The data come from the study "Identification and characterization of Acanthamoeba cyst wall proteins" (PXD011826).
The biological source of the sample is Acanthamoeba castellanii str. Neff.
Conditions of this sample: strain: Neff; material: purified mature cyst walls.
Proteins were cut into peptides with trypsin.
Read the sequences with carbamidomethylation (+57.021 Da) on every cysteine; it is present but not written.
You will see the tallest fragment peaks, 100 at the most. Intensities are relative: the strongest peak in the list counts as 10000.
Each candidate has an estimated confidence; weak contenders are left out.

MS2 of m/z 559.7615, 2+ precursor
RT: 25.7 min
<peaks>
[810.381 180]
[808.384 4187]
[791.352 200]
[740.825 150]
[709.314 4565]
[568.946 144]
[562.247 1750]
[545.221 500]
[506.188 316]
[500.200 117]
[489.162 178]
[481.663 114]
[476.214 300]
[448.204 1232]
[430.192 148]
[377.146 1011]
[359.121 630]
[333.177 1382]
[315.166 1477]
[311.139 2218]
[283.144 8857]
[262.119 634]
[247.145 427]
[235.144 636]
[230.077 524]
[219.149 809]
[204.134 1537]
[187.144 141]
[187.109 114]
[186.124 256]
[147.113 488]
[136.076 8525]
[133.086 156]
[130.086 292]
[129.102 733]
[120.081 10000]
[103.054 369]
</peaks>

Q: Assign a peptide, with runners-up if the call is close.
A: FYVFNDEGK
Match confidence: 99%
Not ruled out: -

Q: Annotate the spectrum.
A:
  120.081 imm(F)
  129.102 y1-18
  130.086 y1-17
  136.076 imm(Y)
  147.113 y1
  186.124 y2-18
  187.109 y2-17
  204.134 y2
  219.149 internal VF-28
  230.077 internal ND
  247.145 internal VF
  262.119 internal FN
  283.144 a2
  311.139 b2
  315.166 y3-18
  333.177 y3
  359.121 internal NDE
  377.146 internal FND
  430.192 y4-18
  448.204 y4
  476.214 internal VFND
  506.188 internal FNDE
  545.221 y5-17
  562.247 y5
  709.314 y6
  791.352 y7-17
  808.384 y7